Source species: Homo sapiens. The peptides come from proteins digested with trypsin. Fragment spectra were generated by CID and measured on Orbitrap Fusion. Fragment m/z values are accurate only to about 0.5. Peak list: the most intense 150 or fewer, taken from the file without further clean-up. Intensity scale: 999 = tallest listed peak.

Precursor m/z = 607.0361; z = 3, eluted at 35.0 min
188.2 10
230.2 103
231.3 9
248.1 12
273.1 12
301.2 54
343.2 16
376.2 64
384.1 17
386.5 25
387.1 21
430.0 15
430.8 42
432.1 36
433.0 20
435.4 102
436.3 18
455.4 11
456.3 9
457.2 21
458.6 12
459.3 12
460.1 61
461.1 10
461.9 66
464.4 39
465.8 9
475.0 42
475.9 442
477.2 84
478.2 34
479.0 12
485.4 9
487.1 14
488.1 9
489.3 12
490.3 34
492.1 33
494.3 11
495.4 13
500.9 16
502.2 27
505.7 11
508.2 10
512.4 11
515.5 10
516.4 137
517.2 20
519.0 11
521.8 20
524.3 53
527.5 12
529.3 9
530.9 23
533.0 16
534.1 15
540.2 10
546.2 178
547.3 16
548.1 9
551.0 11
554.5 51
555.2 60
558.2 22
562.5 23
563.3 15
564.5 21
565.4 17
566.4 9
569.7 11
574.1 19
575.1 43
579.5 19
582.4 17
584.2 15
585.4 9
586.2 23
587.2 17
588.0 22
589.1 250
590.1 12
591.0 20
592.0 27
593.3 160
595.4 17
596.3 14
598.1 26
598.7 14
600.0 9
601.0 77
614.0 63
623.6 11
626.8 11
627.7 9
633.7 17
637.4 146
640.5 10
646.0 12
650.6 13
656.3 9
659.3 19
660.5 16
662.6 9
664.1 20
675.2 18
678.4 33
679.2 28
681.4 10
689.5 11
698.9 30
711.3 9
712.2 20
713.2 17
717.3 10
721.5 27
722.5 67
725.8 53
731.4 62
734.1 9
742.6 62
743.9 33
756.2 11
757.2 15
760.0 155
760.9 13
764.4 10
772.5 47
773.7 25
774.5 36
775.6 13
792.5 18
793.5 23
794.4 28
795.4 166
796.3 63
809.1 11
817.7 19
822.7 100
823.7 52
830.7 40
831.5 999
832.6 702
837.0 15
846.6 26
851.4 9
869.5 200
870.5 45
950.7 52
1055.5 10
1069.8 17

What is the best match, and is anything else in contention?
[TMT6plex]-AYEK[TMT6plex]PPEK[Acetyl]K[TMT6plex]
ID confidence: 99%

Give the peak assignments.
ion	m/z
b4(2+)	475.9
y5	869.5
y2	546.2
b3	593.3
y8(2+)	760.0
b7(2+)	637.4
y5(2+)	435.4
b8(2+)	722.5
y1	376.2
y6(2+)	614.0
b1	301.2
b5(2+)	524.3
b4	950.7
y4	772.5
y5 M+1	870.5
b2	464.4
y7(2+)	678.4
y4 M+1	773.7
y2 M+1	547.3

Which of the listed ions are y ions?
y1, y2, y4, y5, y6, y7 and y8.

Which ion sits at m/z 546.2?
m/z 546.2, ion y2, the last 2 residues (KK), charge 1+.